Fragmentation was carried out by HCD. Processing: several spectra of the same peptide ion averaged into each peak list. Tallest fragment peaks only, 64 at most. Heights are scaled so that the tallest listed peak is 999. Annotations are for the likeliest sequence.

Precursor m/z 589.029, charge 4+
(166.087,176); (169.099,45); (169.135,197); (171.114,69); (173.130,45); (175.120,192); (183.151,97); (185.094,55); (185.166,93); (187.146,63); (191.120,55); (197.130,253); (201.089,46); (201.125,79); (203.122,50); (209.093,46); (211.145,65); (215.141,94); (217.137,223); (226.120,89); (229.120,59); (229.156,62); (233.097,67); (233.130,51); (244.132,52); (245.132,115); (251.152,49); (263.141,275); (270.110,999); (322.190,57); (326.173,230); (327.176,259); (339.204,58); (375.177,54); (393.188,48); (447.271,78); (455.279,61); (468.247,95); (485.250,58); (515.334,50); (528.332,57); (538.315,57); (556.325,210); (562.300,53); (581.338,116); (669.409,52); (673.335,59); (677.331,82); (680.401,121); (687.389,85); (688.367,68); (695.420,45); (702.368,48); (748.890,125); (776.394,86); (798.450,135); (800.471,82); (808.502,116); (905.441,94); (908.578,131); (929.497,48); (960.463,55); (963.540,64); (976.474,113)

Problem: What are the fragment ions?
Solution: 175.120 = y1, 447.271 = y4, 455.279 = b4, 528.332 = a5, 538.315 = b5-H2O, 556.325 = b5, 562.300 = y5, 669.409 = b6, 677.331 = y6, 776.394 = y7, 798.450 = b7, 905.441 = y8, 929.497 = b8, 976.474 = y9

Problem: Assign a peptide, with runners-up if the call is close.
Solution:
1. RALNTLEMMADMAEVDDSGKR: almost certain

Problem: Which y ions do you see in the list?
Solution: y1, y4, y5, y6, y7, y8 and y9.